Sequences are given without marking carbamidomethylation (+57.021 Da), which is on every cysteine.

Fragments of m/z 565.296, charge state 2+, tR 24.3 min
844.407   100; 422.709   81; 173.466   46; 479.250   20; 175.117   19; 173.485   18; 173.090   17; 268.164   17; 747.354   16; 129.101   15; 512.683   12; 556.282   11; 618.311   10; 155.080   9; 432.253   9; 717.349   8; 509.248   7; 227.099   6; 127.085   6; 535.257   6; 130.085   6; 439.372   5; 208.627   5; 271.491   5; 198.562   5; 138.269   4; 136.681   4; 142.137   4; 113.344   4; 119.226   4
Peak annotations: 155.080: b2-H2O | 173.090: b2 | 175.117: y1 | 227.099: internal PE | 268.164: b3-H2O | 422.709: y7++ | 432.253: y3 | 479.250: y8++ | 556.282: precursor-H2O++ | 618.311: y5 | 747.354: y6 | 844.407: y7
Match: ATLPEADKER (99%)
Modified residues: none | Chemical formula: C47H80N14O18 | Monoisotopic mass: 1128.5775 Da | Matched intensity: 66% | Backbone bonds with an ion: 6 of 9 | Observed mass: 1128.577 Da | Stretches of unproven order: A1-T2, A6-D7, K8-E9

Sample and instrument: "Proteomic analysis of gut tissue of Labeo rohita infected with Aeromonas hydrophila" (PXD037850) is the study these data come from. Sample species: Labeo rohita. Sample conditions: material: intestine tissue; treatment: vehicle (PBS injection); time: 48 hours post infection. Proteins were cut into peptides with trypsin. The instrument in this experiment was Orbitrap Fusion; ions were fragmented by HCD.